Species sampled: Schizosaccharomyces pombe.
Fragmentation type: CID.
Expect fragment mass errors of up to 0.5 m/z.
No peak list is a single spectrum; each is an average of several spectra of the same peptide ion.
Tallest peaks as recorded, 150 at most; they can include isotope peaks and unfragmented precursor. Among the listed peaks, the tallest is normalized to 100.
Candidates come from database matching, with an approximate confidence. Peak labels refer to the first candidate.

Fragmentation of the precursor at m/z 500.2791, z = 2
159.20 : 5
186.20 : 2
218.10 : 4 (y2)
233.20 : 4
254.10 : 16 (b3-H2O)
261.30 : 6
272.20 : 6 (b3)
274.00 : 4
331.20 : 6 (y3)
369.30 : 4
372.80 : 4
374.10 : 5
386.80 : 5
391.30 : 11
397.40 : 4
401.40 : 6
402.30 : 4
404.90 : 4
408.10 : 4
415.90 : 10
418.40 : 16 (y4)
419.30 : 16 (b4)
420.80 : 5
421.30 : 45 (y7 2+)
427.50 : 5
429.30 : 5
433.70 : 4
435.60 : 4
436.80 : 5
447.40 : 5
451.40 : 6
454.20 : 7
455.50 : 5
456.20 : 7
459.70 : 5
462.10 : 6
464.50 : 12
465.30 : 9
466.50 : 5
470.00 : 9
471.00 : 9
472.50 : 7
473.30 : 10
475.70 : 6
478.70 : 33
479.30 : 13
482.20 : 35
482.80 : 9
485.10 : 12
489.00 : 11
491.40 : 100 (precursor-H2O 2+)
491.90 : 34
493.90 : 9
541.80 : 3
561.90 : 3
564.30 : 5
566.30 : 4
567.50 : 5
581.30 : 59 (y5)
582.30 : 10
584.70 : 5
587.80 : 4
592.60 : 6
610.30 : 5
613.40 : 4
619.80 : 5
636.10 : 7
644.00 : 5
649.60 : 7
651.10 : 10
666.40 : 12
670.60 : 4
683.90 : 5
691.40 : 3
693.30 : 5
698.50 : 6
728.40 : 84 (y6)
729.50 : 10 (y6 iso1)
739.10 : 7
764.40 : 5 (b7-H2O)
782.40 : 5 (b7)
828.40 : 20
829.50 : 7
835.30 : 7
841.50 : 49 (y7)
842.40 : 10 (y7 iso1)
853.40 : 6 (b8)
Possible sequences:
- ASLFYSLAK (99%)
Modified residues: none | Molecular formula: C48H74N10O13 | Monoisotopic mass: 998.5437 Da | Intensity explained: 45% | Taxon: Schizosaccharomyces pombe | Stretches of unproven order: A1-S2